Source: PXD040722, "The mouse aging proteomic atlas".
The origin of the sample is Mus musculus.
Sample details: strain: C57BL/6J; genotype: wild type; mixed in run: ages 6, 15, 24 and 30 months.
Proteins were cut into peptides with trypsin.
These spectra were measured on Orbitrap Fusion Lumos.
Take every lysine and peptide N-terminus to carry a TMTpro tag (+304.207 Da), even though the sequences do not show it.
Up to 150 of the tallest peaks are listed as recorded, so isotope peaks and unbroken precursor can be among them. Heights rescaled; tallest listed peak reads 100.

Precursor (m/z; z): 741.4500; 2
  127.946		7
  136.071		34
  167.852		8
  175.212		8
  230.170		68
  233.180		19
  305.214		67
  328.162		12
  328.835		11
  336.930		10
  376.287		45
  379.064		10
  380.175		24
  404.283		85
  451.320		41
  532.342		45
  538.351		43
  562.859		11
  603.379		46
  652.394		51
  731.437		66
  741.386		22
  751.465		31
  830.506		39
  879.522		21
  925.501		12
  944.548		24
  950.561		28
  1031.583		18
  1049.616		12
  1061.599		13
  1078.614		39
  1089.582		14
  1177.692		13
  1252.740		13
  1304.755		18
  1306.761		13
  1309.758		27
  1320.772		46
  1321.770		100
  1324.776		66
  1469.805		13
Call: VQAQVNSK
Probability correct: 0.99
Mods: only the fixed ones
Calculated monoisotopic mass: 1480.8859 Da
Error: -0.3 ppm
Source protein: Nebulin (Neb, A0A571BF58)
Position in protein: 507-514
Species: Mus musculus
Measured neutral mass: 1480.885 Da
Termini: one end was not made by the enzyme
Order not shown by the fragments: none
Marked peaks:
305.214  whole tag
328.162  int(QAQ)
376.287  a1
404.283  b1
451.320  y1
532.342  b2
538.351  y2
603.379  b3
652.394  y3
731.437  b4
751.465  y4
830.506  b5
879.522  y5
944.548  b6
950.561  y6
1031.583  b7
1061.599  y7-17
1078.614  y7